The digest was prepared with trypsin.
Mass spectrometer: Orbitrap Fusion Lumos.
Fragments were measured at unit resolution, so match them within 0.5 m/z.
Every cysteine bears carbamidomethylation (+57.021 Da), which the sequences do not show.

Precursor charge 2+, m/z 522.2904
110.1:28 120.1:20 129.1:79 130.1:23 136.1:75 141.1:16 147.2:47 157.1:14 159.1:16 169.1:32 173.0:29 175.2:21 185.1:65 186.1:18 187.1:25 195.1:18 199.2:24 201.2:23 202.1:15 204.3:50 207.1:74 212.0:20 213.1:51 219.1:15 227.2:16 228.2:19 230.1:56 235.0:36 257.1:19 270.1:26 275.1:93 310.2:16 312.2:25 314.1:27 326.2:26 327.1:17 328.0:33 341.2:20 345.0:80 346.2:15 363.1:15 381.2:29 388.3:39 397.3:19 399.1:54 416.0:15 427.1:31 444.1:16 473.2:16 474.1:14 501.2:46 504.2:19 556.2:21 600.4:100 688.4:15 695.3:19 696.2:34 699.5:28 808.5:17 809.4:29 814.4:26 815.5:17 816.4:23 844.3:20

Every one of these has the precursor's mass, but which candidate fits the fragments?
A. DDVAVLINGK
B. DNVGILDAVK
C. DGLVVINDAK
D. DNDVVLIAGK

Option: D; peptide: DNDVVLIAGK. Totals of matched b and y ions: 2 for A, 3 for B, 2 for C and 11 for D.

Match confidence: confident
Peak annotations:
129.1 → y1-H2O
147.2 → y1
187.1 → y2-NH3
204.3 → y2
212.0 → b2-H2O
230.1 → b2
257.1 → y3-H2O
275.1 → y3
328.0 → b3-NH3
345.0 → b3
388.3 → y4
427.1 → b4-NH3
444.1 → b4
501.2 → y5
600.4 → y6
699.5 → y7
814.4 → y8
815.5 → y8 13C